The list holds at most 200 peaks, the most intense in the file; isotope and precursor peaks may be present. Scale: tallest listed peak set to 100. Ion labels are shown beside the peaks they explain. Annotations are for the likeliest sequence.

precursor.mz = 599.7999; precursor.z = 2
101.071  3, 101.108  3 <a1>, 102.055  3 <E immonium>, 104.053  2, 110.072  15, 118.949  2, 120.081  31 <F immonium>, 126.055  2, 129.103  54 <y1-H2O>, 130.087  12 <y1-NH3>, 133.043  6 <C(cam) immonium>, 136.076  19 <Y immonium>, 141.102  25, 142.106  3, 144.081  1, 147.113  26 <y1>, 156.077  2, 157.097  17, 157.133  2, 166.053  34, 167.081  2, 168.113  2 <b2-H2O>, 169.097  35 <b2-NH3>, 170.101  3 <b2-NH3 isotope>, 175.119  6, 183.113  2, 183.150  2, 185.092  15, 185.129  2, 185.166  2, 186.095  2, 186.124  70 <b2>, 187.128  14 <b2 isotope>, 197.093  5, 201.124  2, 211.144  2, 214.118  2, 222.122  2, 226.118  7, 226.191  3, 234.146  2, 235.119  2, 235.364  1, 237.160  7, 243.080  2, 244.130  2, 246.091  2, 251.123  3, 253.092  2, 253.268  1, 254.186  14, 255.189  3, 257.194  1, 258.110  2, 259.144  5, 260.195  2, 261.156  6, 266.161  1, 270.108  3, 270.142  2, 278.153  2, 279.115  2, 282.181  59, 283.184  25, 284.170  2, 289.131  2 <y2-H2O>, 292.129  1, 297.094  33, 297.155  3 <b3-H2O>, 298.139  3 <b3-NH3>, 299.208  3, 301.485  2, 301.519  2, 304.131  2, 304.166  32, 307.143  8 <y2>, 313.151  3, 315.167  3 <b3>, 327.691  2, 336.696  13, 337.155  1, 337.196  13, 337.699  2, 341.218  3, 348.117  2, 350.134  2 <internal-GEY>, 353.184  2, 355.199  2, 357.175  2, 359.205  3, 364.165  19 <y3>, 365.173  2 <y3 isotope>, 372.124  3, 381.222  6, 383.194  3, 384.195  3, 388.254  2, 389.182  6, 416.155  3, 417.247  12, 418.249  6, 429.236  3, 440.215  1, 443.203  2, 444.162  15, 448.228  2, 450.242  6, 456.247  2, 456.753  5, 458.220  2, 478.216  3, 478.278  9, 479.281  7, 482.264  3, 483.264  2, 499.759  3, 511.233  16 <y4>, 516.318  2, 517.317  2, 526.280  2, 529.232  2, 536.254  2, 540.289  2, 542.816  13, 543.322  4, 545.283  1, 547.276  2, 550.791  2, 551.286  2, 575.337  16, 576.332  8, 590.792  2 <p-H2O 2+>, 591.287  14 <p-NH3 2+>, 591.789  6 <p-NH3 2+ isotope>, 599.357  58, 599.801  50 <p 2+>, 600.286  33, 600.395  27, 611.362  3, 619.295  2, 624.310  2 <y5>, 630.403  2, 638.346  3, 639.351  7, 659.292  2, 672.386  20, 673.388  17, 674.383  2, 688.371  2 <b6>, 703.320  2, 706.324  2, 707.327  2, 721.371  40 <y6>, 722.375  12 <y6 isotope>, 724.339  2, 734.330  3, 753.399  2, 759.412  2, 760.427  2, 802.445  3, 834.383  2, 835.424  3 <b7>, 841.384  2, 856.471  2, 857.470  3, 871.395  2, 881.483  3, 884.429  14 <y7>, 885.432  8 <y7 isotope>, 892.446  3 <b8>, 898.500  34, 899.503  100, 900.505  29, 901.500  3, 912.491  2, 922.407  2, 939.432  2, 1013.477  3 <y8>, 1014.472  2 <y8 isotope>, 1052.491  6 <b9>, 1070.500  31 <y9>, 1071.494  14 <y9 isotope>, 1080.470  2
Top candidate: KGEYPLFGC(cam)K - 0.99
Modifications: carbamidomethylation on C9
Calculated monoisotopic mass: 1197.5852 Da
Mass error: +0.0 ppm
Intensity explained: 36%
From protein: mRNA (guanine-N(7))-methyltransferase (RNMT, A0A8V0XB54)

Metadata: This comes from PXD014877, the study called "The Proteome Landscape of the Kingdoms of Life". Sample details: organism: Gallus gallus; fraction: high-pH fraction 7. Proteins were subjected to digestion with trypsin. Instrument = Q Exactive; fragmentation = HCD.